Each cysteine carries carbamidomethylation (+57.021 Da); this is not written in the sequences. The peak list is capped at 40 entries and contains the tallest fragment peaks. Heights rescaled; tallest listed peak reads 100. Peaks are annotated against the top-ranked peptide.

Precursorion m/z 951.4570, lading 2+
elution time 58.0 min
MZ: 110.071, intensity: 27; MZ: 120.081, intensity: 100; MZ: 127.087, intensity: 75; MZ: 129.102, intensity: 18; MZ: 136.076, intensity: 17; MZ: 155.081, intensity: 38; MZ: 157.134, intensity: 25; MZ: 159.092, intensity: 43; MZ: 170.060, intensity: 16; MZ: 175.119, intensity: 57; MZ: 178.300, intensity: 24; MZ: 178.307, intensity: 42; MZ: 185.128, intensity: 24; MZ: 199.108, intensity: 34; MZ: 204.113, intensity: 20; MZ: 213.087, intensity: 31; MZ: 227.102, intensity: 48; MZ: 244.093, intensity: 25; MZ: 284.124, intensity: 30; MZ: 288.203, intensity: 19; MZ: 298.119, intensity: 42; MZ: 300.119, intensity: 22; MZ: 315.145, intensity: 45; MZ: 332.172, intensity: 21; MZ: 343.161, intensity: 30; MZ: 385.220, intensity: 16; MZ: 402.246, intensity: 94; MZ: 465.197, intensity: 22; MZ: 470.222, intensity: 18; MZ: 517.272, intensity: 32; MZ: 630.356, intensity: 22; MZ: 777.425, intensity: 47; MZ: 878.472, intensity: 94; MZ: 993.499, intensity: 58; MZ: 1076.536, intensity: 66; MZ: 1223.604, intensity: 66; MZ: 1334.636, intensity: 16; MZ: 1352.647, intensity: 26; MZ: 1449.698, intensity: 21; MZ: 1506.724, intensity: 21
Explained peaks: {"immonium F": 120.081, "a2": 157.134, "y1": 175.119, "b2": 185.128, "int GPE": 284.124, "y2": 288.203, "int IDN": 343.161, "y3-NH3": 385.220, "y3": 402.246, "y4": 517.272, "y5": 630.356, "y6": 777.425, "y7": 878.472, "y8": 993.499, "y9-CH4SO": 1076.536, "y10-CH4SO": 1223.604, "y11-CH4SO": 1352.647, "y12-CH4SO": 1449.698, "y13-CH4SO": 1506.724}
Possible sequences:
1. LAFGPEFM(+15.99)DTFIDNIR	confident, 99%
PTMs: oxidation on M8 | Formula: C87H128N20O26S | Monoisotopic mass: 1900.9029 Da | Explained intensity: 57% | Cleavages seen: 9 of 15 | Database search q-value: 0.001 | From protein: RNA helicase (O3P69_009134, A0AAW0TAG5) | Location: 360-375 | Neutral mass: 1900.899 Da | Order taken from the database: L1-A2, F3-M8

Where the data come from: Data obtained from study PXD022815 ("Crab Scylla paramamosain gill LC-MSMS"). Taxonomy: Scylla paramamosain. The enzyme used for digestion was trypsin. Run on Orbitrap Fusion Lumos, fragmented with HCD.